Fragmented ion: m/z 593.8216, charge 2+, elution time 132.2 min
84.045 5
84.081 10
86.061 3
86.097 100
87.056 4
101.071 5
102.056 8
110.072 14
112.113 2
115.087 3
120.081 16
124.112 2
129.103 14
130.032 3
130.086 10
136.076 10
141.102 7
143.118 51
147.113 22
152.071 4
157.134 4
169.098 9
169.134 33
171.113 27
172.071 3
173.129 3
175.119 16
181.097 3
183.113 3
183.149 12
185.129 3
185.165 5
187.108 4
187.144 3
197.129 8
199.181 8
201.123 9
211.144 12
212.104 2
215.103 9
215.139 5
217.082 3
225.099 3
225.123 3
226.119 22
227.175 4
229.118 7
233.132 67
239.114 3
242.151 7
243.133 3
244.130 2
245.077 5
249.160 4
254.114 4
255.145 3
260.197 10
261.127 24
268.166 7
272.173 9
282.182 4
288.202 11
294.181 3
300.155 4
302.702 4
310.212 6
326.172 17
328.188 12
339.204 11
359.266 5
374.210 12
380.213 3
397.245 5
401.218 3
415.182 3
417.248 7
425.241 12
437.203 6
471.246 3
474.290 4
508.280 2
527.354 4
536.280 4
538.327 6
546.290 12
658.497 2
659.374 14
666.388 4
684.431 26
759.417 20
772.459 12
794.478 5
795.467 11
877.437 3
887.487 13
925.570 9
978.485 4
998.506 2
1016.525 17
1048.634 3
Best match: AVEDLLEEIR
Certainty: confident
Mods: none
Error: +3.8 ppm
Explained intensity: 31%
Cleavages seen: 8 of 9
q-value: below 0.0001
Stretches of unproven order: A1-V2
Fragment ions:
84.045	immonium E-H2O
86.097	immonium L/I
102.056	immonium E
143.118	a2
171.113	b2
175.119	y1
288.202	y2
300.155	b3
415.182	b4
417.248	y3
471.246	internal EDLL
546.290	y4
659.374	y5
772.459	y6
887.487	y7
998.506	y8-H2O
1016.525	y8

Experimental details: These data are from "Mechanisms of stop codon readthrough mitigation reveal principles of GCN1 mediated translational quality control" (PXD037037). Species listed for the study: Caenorhabditis elegans and Homo sapiens. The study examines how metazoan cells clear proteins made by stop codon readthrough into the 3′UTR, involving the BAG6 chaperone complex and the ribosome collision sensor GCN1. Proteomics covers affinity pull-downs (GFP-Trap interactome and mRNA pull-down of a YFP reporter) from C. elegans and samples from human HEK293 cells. Cleavage enzyme: trypsin. MS instrument: Q Exactive HF | fragmentation: HCD.